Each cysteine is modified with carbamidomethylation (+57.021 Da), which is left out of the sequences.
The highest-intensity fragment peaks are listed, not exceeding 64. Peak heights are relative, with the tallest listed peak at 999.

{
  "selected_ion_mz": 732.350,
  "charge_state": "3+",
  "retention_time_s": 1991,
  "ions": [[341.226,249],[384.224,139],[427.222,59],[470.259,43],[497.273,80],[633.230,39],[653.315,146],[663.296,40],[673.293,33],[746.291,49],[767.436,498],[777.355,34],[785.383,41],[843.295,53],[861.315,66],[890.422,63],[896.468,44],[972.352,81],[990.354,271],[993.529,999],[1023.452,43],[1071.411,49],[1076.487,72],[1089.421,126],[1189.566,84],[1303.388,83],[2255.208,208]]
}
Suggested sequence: TAGEEEEDEVIPEPTVEPPK [90%]
Mods: none
Chemical formula: C94H147N21O39
Share of listed intensity explained: 73%
Bonds covered: 8 of 19
Precursor neutral mass: 2194.028 Da
Residues whose order the peaks leave open: T1-E7, P14-V16, E17-K20
Ion assignments:
- 470.259: y4
- 767.436: y7
- 384.224: y7++
- 896.468: y8
- 993.529: y9
- 497.273: y9++
- 746.291: b7
- 861.315: b8
- 990.354: b9
- 1089.421: b10
- 843.295: b8-H2O
- 972.352: b9-H2O
- 1071.411: b10-H2O
- 427.222: int. EPTV
- 653.315: int. PEPTVE

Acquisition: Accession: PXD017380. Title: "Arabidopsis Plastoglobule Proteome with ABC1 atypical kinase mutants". The biological source of the sample is Arabidopsis thaliana. Protein digestion was performed with trypsin. Tandem mass spectra were obtained on Q Exactive.